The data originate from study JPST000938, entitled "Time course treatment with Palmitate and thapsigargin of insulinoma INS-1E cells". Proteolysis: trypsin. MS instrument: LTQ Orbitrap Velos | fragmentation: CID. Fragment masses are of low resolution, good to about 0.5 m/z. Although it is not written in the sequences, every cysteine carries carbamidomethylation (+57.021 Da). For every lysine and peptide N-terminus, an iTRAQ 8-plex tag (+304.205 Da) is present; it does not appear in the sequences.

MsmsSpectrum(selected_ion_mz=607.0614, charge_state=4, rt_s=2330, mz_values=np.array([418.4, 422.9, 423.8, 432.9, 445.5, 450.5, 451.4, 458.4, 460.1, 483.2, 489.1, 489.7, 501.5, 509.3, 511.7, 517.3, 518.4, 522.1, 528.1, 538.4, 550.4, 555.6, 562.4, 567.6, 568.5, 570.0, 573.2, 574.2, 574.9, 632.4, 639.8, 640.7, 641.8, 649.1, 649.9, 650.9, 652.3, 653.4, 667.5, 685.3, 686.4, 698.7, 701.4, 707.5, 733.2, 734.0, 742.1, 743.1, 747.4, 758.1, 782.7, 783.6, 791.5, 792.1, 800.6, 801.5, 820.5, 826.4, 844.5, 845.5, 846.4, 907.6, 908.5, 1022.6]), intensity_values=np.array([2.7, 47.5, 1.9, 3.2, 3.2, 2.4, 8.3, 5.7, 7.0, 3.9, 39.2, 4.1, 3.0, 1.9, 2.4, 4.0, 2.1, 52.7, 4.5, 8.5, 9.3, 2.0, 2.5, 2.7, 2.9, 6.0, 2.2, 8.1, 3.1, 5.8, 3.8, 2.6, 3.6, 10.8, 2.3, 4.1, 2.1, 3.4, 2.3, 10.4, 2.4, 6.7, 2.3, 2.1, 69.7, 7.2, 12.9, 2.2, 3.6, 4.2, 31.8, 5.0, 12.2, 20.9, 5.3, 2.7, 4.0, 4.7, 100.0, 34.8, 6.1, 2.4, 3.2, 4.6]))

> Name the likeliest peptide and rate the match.
ALRTDYNASVSVPDSSGPER
How sure: high, 99%

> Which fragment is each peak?
- 422.9: y8++
- 458.4: y4
- 632.4: y6
- 649.1: b9++
- 733.2: b11-H2O++
- 742.1: b11++
- 747.4: y7
- 782.7: b12-H2O++ or y15++
- 791.5: b12++
- 844.5: y8
- 845.5: y8 isotope

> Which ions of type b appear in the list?
b9, b11 and b12.